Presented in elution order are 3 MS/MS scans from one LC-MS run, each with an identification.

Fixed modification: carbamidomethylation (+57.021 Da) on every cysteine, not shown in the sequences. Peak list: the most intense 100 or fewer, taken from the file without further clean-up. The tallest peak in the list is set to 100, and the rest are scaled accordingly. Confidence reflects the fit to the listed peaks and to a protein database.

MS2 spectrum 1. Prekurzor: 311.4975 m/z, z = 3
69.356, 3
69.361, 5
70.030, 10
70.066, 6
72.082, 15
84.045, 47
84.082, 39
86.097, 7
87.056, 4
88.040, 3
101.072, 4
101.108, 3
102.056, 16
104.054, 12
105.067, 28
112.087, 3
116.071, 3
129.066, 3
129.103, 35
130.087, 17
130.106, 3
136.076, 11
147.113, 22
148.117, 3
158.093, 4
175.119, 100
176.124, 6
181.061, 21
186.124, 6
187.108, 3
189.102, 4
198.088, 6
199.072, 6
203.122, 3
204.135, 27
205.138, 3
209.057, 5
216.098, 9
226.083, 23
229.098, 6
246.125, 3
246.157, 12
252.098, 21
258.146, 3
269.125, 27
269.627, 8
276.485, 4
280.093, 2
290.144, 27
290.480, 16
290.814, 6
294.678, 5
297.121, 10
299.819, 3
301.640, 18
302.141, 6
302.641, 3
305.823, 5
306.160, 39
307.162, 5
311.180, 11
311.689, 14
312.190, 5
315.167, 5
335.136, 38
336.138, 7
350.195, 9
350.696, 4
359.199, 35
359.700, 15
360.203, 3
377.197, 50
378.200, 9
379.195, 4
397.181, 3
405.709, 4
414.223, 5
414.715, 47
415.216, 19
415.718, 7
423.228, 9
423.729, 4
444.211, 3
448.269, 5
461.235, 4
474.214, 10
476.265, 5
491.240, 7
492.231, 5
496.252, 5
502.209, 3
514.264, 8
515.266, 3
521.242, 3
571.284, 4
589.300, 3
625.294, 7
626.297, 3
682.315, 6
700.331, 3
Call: SQERVEGK [high]
Modified residues: none | From protein: Argininosuccinate synthase (Ass1, P16460) | Protein's organism: Mus musculus | Measured neutral mass: 931.471 Da | Residues whose order the peaks leave open: R4-E6
Interpreted peaks:
72.082,immonium V
84.045,immonium E-H2O
84.082,immonium K-NH3
101.072,immonium Q
101.108,immonium K
102.056,immonium E
112.087,immonium R-NH3
129.103,y1-H2O
130.087,y1-NH3
130.106,y1-H2O 13C
147.113,y1
148.117,y1 13C
186.124,y2-H2O
187.108,y2-NH3
198.088,b2-H2O
199.072,b2-NH3
204.135,y2
205.138,y2 13C
216.098,b2
294.678,y5^2
305.823,prec-NH3^3
315.167,y3-H2O
350.195,y6-H2O^2
350.696,y6-H2O^2 13C
359.199,y6^2
359.700,y6^2 13C
360.203,y6^2 13C2
414.223,y7-H2O^2
414.715,y7-NH3^2
415.216,y7-NH3^2 13C
415.718,y7-NH3^2 13C2
423.228,y7^2
423.729,y7^2 13C
514.264,internal ERVE
515.266,internal ERVE 13C

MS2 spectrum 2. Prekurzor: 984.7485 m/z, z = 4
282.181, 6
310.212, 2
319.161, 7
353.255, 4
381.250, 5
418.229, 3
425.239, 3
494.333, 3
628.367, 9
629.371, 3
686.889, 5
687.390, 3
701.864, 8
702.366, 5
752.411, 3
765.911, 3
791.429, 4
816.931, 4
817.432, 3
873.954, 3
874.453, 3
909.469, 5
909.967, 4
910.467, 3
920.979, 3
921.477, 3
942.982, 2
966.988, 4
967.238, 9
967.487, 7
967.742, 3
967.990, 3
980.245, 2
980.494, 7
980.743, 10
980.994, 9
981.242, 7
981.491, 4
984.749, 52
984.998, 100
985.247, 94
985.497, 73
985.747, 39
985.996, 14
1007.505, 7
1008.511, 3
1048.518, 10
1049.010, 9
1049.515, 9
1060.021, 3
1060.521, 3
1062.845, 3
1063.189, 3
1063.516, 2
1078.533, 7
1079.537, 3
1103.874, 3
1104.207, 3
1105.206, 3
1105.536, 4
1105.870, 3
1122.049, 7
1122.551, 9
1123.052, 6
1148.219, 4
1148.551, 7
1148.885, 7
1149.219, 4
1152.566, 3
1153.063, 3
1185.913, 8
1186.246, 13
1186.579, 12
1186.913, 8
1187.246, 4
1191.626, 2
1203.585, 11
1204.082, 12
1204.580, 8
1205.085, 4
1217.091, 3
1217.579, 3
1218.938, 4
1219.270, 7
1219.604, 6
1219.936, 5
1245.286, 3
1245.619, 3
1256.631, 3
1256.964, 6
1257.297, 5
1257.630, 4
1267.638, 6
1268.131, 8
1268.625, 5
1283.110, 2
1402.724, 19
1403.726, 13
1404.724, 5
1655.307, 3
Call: APLVLEQGLRGTHMENAYDFYKPNLASEYPLVDGK [high]
Modified residues: none | From protein: Hydroxymethylglutaryl-CoA synthase, mitochondrial (Hmgcs2, P54869) | Protein's organism: Mus musculus | Measured neutral mass: 3934.965 Da | Residues whose order the peaks leave open: E6-H13, Y18-D19, P23-N24, S27-E28, P30-L31, D33-K35
Interpreted peaks:
282.181,b3
310.212,internal PLV
319.161,y3
353.255,a4
381.250,b4
418.229,y4
425.239,internal PLVD
494.333,b5
628.367,y6
629.371,y6 13C
686.889,b13^2
687.390,b13^2 13C
701.864,y13^2
702.366,y13^2 13C
752.411,b14^2
765.911,y14^2
791.429,y7
816.931,b15^2
817.432,b15^2 13C
873.954,b16^2
874.453,b16^2 13C
909.469,b17^2
909.967,b17^2 13C
910.467,b17^2 13C2
920.979,y16^2
921.477,y16^2 13C
966.988,y34^4
967.238,y34^4 13C
967.487,y34^4 13C2
967.742,y34^4 13C3
980.245,prec-H2O^4
980.494,prec-NH3^4
980.743,prec-NH3^4 13C
980.994,prec-NH3^4 13C2
981.242,prec-NH3^4 13C3
984.749,prec^4
984.998,prec^4 13C
985.247,prec^4 13C2
985.497,prec^4 13C3
1007.505,y9
1008.511,y9 13C
1048.518,b19^2
1049.010,b19^2 13C
1049.515,b19^2 13C2
1060.021,y18^2
1060.521,y18^2 13C
1078.533,y10
1079.537,y10 13C
1122.049,b20^2
1122.551,b20^2 13C
1123.052,b20^2 13C2
1148.219,y30^3
1148.551,y30^3 13C
1148.885,y30^3 13C2
1149.219,y30^3 13C3
1152.566,y20^2
1153.063,y20^2 13C
1185.913,y31^3
1186.246,y31^3 13C
1186.579,y31^3 13C2
1186.913,y31^3 13C3
1191.626,y11
1203.585,b21^2
1204.082,b21^2 13C
1204.580,b21^2 13C2
1205.085,b21^2 13C3
1217.091,y21^2
1218.938,y32^3
1219.270,y32^3 13C
1219.604,y32^3 13C2
1219.936,y32^3 13C3
1256.631,y33^3
1256.964,y33^3 13C
1257.297,y33^3 13C2
1257.630,y33^3 13C3
1267.638,b22^2
1268.131,b22^2 13C
1268.625,b22^2 13C2
1402.724,y13
1403.726,y13 13C
1404.724,y13 13C2

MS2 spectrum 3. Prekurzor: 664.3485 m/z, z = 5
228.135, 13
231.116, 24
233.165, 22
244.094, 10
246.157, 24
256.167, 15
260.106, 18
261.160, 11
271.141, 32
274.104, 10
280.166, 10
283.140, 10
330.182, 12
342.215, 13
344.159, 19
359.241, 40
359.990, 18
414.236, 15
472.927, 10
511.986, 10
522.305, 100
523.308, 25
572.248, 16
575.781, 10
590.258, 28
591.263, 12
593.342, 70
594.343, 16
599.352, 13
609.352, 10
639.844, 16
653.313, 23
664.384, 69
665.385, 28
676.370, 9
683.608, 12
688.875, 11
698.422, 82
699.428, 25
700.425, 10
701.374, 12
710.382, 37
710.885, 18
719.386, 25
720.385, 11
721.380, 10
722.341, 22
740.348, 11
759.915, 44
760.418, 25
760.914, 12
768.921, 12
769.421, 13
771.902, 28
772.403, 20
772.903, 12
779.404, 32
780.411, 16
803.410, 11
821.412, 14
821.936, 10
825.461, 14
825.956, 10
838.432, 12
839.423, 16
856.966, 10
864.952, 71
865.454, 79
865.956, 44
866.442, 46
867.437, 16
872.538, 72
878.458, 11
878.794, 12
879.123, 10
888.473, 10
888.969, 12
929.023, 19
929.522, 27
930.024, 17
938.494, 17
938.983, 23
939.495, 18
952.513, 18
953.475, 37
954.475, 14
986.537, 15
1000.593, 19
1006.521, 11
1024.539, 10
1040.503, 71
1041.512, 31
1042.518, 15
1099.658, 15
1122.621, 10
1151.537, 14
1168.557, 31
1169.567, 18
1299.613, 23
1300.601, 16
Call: AALSAGKVPPETIDSVIVGNVMQSSSDAAYLAR [high]
Modified residues: none | From protein: 3-ketoacyl-CoA thiolase, mitochondrial (Acaa2, Q8BWT1) | Protein's organism: Mus musculus | Measured neutral mass: 3316.706 Da | Residues whose order the peaks leave open: A1-L3, S4-A5, G6-K7, P9-T12, I13-S15, V18-V21, D27-A28, A32-R33
Interpreted peaks:
231.116,internal VM
246.157,y2
256.167,b3
260.106,internal MQ
271.141,internal VGN
274.104,internal SDA
342.215,y3-NH3
359.241,y3
414.236,b5
522.305,y4
523.308,y4 13C
575.781,y11-H2O^2
593.342,y5
594.343,y5 13C
599.352,b7
609.352,b13-H2O^2
653.313,internal PPETID
698.422,b8
699.428,b8 13C
700.425,b8 13C2
710.382,b15-H2O^2
710.885,b15-H2O^2 13C
719.386,b15^2
759.915,b16-H2O^2
760.418,b16-H2O^2 13C
760.914,b16-H2O^2 13C2
768.921,b16^2
769.421,b16^2 13C
779.404,y7
780.411,y7 13C
825.461,b17^2
825.956,b17^2 13C
866.442,y8
953.475,y9
954.475,y9 13C
1040.503,y10
1041.512,y10 13C
1042.518,y10 13C2
1122.621,b12
1151.537,y11-NH3
1168.557,y11
1169.567,y11 13C
1299.613,y12

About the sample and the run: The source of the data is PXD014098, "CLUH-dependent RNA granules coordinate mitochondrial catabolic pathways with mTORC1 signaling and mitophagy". Origin (species): Mus musculus. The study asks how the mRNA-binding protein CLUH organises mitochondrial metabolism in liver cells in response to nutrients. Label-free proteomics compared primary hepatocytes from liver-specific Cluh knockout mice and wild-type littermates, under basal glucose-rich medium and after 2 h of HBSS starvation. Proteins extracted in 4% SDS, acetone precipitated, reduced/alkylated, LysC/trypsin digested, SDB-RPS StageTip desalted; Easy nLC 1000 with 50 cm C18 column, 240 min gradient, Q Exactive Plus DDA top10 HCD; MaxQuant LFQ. Recorded for this sample: material: primary hepatocytes; genotype: liver-specific Cluh knockout. Protease: trypsin. Tandem mass spectra were obtained by HCD.